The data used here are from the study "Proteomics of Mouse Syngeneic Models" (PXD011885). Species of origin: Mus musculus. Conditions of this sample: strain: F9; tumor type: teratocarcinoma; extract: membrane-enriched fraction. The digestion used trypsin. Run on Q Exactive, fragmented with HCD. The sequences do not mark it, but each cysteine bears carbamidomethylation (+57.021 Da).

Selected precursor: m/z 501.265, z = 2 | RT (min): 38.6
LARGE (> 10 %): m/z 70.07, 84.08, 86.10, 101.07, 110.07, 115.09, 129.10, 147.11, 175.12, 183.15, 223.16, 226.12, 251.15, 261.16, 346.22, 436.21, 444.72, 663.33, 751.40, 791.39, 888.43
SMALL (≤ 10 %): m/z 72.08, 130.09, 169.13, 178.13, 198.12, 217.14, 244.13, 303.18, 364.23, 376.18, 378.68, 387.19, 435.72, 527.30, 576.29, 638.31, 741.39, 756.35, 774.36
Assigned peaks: [(175.12, "y1"), (303.18, "y2"), (576.29, "y4"), (663.33, "y5"), (791.39, "y6"), (888.43, "y7"), (444.72, "y7++"), (774.36, "y6-NH3"), (387.19, "y6-H2O++"), (435.72, "y7-H2O++"), (436.21, "y7-NH3++"), (183.15, "a2"), (198.12, "int(PQ-CO)"), (226.12, "int(PQ)"), (70.07, "imm(P)"), (86.10, "imm(L/I)"), (101.07, "imm(Q)")]
Candidate: IPQSCIQR [firm, 99%]
Molecular formula: C41H72N14O13S; Intensity explained: 56%; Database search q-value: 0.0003
Further peaks fit a co-eluting peptide: HIIYVDNK (2+, m/z 501.28): y1 147.11, b2 251.15, y2 261.16, b3 364.23, y3 376.18, b4 527.30, y5 638.31, b6 741.39, y6 751.40